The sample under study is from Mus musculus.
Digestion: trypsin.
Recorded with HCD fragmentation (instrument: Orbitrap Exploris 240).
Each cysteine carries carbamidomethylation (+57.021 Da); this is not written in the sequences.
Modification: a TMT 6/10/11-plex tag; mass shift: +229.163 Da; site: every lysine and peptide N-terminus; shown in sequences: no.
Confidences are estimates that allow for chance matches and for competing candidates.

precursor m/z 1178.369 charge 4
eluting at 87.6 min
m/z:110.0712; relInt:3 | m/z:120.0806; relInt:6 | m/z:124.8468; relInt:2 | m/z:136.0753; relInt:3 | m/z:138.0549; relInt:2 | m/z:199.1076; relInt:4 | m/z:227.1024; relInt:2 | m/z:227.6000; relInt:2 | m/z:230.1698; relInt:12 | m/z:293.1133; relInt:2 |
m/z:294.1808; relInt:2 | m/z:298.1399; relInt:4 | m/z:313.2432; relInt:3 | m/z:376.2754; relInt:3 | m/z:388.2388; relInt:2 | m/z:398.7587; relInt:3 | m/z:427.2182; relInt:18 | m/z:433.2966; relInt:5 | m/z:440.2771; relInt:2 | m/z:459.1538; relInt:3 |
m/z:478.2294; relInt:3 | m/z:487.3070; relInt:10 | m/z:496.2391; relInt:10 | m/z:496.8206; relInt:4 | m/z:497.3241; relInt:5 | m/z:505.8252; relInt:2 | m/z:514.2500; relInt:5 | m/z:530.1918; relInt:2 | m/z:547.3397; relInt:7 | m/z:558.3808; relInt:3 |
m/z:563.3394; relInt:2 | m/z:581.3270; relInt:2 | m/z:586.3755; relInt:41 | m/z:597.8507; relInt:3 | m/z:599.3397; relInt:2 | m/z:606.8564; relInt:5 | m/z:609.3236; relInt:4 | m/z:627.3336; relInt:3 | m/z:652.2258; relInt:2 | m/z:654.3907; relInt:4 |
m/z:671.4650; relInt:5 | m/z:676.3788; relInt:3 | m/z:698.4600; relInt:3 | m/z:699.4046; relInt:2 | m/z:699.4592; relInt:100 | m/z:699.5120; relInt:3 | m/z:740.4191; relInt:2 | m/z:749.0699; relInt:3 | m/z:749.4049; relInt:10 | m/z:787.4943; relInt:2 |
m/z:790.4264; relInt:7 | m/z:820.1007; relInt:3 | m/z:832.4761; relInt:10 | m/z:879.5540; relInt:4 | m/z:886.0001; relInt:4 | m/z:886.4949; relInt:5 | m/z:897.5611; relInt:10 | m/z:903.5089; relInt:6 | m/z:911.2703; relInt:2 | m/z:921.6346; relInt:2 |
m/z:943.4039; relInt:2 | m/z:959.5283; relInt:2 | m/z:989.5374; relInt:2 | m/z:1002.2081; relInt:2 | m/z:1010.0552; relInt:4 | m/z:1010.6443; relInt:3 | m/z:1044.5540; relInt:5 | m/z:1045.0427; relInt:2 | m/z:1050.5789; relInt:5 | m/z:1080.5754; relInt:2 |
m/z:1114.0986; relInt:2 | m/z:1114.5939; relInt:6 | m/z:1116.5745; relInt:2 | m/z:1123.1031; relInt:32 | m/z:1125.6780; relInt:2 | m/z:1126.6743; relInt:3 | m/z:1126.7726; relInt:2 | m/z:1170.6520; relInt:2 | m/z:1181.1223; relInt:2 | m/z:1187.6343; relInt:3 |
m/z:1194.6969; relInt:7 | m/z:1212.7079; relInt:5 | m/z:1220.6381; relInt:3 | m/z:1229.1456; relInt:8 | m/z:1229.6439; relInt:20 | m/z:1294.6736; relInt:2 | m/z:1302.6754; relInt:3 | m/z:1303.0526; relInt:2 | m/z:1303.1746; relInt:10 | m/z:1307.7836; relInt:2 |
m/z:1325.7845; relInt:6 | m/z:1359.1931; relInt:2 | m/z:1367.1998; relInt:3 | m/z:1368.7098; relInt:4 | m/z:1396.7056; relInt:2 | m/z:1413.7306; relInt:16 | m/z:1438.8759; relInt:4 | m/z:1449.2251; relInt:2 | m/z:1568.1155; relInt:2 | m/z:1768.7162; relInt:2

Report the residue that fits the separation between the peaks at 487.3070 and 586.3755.
The gap is 99.0685, which matches valine (V), residue mass 99.0684.

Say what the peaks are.
110.07 imm. H, 120.08 imm. F, 136.08 imm. Y, 199.11 internal PT, 227.10 internal PE, 230.17 whole tag, 293.11 internal YE, 376.28 y1, 388.24 b2, 427.22 internal PTLD, 433.30 y2, 487.31 b3, 514.25 internal PTLDS, 547.34 y3, 558.38 a4, 586.38 b4, 627.33 internal PTLDSL, 671.47 a5, 676.38 y4, 699.46 b5, 749.07 y15^3, 790.43 y5, 832.48 internal PETFK, 879.55 b7-18, 886.00 y11^2, 886.49 y11^2 iso1, 897.56 b7, 903.51 y6, 959.53 y12^2, 1010.06 y13^2, 1010.64 b8, 1050.58 y7, 1114.10 y15-18^2, 1114.59 y15-17^2, 1123.10 y15^2, 1125.68 b9, 1187.63 y8, 1194.70 b10-18, 1212.71 b10, 1220.64 y17-17^2, 1229.15 y17^2, 1229.64 y17^2 iso1, 1302.68 y18^2, 1307.78 b11-18, 1325.78 b11, 1367.20 y19^2, 1396.71 y10-17, 1413.73 y10, 1438.88 b12

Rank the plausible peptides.
  GTVVIPTLDSLLFDNYEFPDPETFKPEHFLNENGK	99%

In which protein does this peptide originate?
Cytochrome P450 2E1 (Cyp2e1, Q05421), residues 386 to 420.

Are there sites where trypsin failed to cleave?
The peptide contains none.

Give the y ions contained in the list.
y1, y2, y3, y4, y5, y6, y7, y8, y10, y11, y12, y13, y15, y17, y18 and y19.

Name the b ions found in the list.
b2, b3, b4, b5, b7, b8, b9, b10, b11 and b12.